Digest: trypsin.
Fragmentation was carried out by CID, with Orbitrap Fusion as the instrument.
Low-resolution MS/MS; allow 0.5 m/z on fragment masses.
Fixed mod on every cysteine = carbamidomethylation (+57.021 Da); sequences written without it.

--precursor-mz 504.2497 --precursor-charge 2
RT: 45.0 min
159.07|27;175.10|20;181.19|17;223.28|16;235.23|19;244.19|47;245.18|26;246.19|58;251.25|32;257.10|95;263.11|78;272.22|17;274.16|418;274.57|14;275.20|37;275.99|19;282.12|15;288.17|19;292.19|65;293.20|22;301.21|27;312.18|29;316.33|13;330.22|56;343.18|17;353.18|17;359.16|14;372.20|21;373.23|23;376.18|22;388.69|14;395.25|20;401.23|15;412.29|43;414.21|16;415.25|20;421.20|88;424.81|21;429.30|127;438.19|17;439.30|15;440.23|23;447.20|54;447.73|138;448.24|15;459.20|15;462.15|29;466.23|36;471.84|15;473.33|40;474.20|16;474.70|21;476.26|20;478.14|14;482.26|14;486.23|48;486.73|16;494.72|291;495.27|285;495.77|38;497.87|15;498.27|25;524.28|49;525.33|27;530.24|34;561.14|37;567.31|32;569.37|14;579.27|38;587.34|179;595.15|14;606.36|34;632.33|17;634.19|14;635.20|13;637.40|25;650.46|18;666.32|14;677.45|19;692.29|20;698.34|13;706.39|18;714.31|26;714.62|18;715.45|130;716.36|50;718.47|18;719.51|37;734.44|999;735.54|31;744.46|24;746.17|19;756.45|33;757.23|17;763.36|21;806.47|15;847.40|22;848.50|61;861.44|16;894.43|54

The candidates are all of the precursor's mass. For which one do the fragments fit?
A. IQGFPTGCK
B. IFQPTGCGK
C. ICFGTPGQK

Answer: C
Matches among the b and y ions: 4 for A, 6 for B and 12 for C.

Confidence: 99%
Fragment ions:
ion	m/z
a2	246.19
y2-H2O or b2-NH3	257.10
b2	274.16
y2	275.20
y4-NH3	412.29
b3	421.20
y4	429.30
y8(2+)	447.73
p-H2O(2+)	495.27
y5	530.24
b5	579.27
y6	587.34
b7-H2O	715.45
y7	734.44
y7 iso1	735.54
y8	894.43